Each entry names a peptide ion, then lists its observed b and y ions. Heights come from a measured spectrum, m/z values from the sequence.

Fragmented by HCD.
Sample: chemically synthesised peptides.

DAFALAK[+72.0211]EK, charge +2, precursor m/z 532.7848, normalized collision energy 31
147.113 123 y1
187.071 494 b2
274.158 4 y4++
276.155 154 y2
330.700 66 y5++
334.140 583 b3
405.177 209 b4
439.753 44 y7++
475.271 6 y8++
476.271 376 y3
518.261 23 b5
547.309 849 y4
589.298 10 b6
660.393 993 y5
731.430 999 y6
789.414 5 b7
878.498 332 y7
949.535 4 y8

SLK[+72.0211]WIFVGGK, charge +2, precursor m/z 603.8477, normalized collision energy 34
147.113 242 y1
201.123 259 b2
204.134 135 y2
254.150 17 y5++
261.156 911 y3
360.224 559 y4
401.239 657 b3
503.790 166 y8++
507.293 879 y5
587.319 117 b4
620.377 701 y6
700.403 28 b5
806.456 999 y7
946.540 94 b7
1006.572 448 y8

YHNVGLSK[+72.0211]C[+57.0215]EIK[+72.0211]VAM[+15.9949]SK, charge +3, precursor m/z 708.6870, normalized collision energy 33
147.113 417 y1
234.145 290 y2
301.130 567 b2
376.205 88 y6++
381.180 346 y3
415.172 367 b3
432.747 71 y7++
452.217 936 y4
486.251 145 b8++
514.241 270 b4
551.286 699 y5
571.262 233 b5
684.346 713 b6
751.402 999 y6
771.378 224 b7
864.486 438 y7
971.495 269 b8
993.529 285 y8

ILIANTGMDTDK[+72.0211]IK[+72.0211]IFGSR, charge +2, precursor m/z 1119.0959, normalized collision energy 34
175.119 999 y1
227.175 911 b2
319.172 291 y3
340.259 342 b3
466.241 606 y4
579.325 333 y5
779.441 326 y6
1092.641 335 y8
1308.716 410 y10

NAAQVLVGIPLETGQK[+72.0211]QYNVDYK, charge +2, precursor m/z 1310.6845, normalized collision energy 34
147.113 231 y1
186.087 999 b2
257.124 650 b3
310.176 364 y2
385.183 804 b4
425.203 245 y3
484.251 877 b5
597.336 391 b6
638.314 255 y5
696.404 120 b7
753.425 181 b8
801.378 350 y6
929.436 221 y7
1129.552 193 y8
1415.680 132 y11
1754.859 487 y14
1924.965 122 y16

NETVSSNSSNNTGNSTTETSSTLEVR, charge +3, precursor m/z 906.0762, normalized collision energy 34
175.119 21 y1
244.093 19 b2
274.187 12 y2
345.140 11 b3
617.362 7 y5
704.394 11 y6
791.426 18 y7
892.473 28 y8
906.380 999 b9
1021.516 12 y9
1122.564 16 y10
1223.611 11 y11

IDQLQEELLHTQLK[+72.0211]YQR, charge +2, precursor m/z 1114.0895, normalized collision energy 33
175.119 358 y1
229.118 128 b2
303.178 90 y2
357.177 673 b3
466.241 156 y3
470.261 98 b4
573.307 73 y8++
666.357 123 y4
727.362 56 b6
779.441 159 y5
856.405 97 b7
907.500 192 y6
969.489 52 b8
1008.547 644 y7
1145.606 999 y8
1219.632 36 b10
1258.690 519 y9
1320.679 45 b11
1371.774 355 y10
1500.817 262 y11
1561.822 41 b13
1629.859 271 y12
1757.918 128 y13
1871.002 74 y14

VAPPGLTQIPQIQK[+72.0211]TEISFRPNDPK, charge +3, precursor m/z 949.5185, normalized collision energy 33
147.113 120 y1
171.113 58 b2
244.166 999 y2
268.166 61 b3
365.218 71 b4
422.240 17 b5
570.288 47 y5
726.389 22 y6
752.394 15 y12++
873.458 46 y7
887.491 25 b16++
960.490 122 y8
985.521 118 y16++
1042.063 16 y17++
1073.574 57 y9
1202.616 54 y10
1290.195 27 y22++
1303.664 135 y11
1338.721 24 y23++
1503.780 63 y12
1631.839 30 y13
1970.034 40 y16

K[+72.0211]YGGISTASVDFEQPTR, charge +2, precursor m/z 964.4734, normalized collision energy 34
175.119 482 y1
364.187 322 b2
373.219 293 y3
421.208 333 b3
478.230 428 b4
501.278 251 y4
777.389 560 y6
892.416 374 y7
991.484 224 y8
1078.516 482 y9
1149.553 360 y10
1250.601 371 y11
1337.633 999 y12
1450.717 129 y13
1507.739 136 y14
1564.760 505 y15